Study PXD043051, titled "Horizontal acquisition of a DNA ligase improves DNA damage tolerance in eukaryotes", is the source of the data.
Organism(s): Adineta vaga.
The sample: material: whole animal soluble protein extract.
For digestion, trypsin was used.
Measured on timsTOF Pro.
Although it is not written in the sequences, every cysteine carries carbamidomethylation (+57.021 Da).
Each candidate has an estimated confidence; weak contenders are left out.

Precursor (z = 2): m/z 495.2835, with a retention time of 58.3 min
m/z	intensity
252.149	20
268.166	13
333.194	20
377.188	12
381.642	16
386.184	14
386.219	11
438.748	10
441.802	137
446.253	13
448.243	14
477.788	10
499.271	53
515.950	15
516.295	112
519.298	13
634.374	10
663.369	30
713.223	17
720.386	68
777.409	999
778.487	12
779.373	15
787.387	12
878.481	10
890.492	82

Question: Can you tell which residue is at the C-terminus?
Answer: R = arginine.

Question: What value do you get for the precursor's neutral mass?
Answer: The value is 988.552 Da, the product of (m/z − 1.00728) and 2.

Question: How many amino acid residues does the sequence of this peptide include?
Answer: The peptide has 9 residues.

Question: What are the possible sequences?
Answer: VIGGFPMLR
Match confidence: 99%

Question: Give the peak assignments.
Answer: y4-17 = 499.271 | y4 = 516.295 | y5 = 663.369 | y6 = 720.386 | y7 = 777.409 | y8 = 890.492

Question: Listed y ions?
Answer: y4, y5, y6, y7 and y8.

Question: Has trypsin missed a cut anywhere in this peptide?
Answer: Zero.